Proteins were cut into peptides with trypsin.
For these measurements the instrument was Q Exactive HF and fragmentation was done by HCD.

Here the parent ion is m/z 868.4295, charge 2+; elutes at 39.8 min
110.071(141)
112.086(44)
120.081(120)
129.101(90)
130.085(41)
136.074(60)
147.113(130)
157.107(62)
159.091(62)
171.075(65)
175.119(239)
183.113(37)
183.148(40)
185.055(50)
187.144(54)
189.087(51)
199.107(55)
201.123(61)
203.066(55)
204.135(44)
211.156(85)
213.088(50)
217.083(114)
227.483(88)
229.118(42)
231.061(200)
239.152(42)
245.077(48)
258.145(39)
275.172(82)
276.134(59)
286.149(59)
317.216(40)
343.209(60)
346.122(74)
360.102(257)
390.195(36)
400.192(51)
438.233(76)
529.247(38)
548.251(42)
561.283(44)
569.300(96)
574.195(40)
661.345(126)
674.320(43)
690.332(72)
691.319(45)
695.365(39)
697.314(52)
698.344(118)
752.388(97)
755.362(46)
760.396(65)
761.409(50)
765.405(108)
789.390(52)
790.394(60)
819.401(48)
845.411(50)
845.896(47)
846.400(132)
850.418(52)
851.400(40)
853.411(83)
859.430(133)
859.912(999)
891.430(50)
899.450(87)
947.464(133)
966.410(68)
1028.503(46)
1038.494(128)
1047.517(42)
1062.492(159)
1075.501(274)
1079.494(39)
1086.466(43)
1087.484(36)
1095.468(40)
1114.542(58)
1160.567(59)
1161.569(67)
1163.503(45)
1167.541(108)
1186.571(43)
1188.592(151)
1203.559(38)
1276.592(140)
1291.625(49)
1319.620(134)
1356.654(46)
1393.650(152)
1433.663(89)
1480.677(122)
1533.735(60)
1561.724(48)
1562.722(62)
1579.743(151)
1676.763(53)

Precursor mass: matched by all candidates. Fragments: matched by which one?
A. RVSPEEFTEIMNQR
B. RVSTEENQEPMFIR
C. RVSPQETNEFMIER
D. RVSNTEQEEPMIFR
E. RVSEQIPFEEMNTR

Option A. Count the b and y ions that match: 20 for A, 7 for B, 9 for C, 7 for D and 7 for E.

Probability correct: 99%
Peak labels:
Imm-R-NH3: 112.086
Imm-F: 120.081
y1-H2O: 157.107
y1: 175.119
b2-NH3: 239.152
y2-NH3: 286.149
b3: 343.209
y3-NH3: 400.192
b9-H2O²⁺: 529.247
y4: 548.251
b5: 569.300
y5: 661.345
y11²⁺: 697.314
b6: 698.344
y6: 790.394
b7: 845.411
p-H2O²⁺: 859.430
p-NH3²⁺: 859.912
y7: 891.430
y8: 1038.494
b9: 1075.501
y9: 1167.541
b10: 1188.592
a11: 1291.625
b11: 1319.620
y11: 1393.650
b12: 1433.663
y12: 1480.677
a13: 1533.735
b13: 1561.724
y13-NH3: 1562.722
y13: 1579.743